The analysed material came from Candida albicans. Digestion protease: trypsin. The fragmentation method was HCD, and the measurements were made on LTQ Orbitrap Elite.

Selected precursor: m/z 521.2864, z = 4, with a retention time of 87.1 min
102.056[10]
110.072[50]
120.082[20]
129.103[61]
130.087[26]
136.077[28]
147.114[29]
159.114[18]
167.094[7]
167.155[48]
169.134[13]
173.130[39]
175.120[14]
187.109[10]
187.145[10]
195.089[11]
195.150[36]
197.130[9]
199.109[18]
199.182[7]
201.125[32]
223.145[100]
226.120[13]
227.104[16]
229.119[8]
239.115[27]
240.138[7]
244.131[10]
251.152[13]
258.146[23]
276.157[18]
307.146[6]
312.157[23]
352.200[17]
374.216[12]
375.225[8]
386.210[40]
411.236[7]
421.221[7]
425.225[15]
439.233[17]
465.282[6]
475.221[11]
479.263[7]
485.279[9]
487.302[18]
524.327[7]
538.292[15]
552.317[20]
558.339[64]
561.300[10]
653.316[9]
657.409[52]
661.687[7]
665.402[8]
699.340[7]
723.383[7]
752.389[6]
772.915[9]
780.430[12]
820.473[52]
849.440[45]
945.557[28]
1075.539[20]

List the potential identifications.
VSLTHLIDKPEPVDYVEK (almost certain, 99%)

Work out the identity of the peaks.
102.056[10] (imm(E))
110.072[50] (imm(H))
120.082[20] (none)
129.103[61] (y1-H2O)
130.087[26] (y1-NH3)
136.077[28] (imm(Y))
147.114[29] (y1)
159.114[18] (a2)
167.094[7] (none)
167.155[48] (none)
169.134[13] (none)
173.130[39] (none)
175.120[14] (none)
187.109[10] (b2)
187.145[10] (none)
195.089[11] (none)
195.150[36] (none)
197.130[9] (none)
199.109[18] (none)
199.182[7] (none)
201.125[32] (none)
223.145[100] (none)
226.120[13] (none)
227.104[16] (none)
229.119[8] (none)
239.115[27] (none)
240.138[7] (none)
244.131[10] (none)
251.152[13] (none)
258.146[23] (y2-H2O)
276.157[18] (y2)
307.146[6] (none)
312.157[23] (PVD internal)
352.200[17] (LTH internal)
374.216[12] (none)
375.225[8] (y3)
386.210[40] (none)
411.236[7] (none)
421.221[7] (none)
425.225[15] (y7 2+)
439.233[17] (SLTH internal)
465.282[6] (LTHL internal)
475.221[11] (PVDY internal)
479.263[7] (HLID internal)
485.279[9] (none)
487.302[18] (none)
524.327[7] (none)
538.292[15] (none)
552.317[20] (none)
558.339[64] (none)
561.300[10] (y14 3+)
653.316[9] (y5)
657.409[52] (none)
661.687[7] (y17 3+)
665.402[8] (none)
699.340[7] (none)
723.383[7] (none)
752.389[6] (y6)
772.915[9] (b14 2+)
780.430[12] (none)
820.473[52] (none)
849.440[45] (y7)
945.557[28] (none)
1075.539[20] (y9)

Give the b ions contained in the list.
b2 and b14.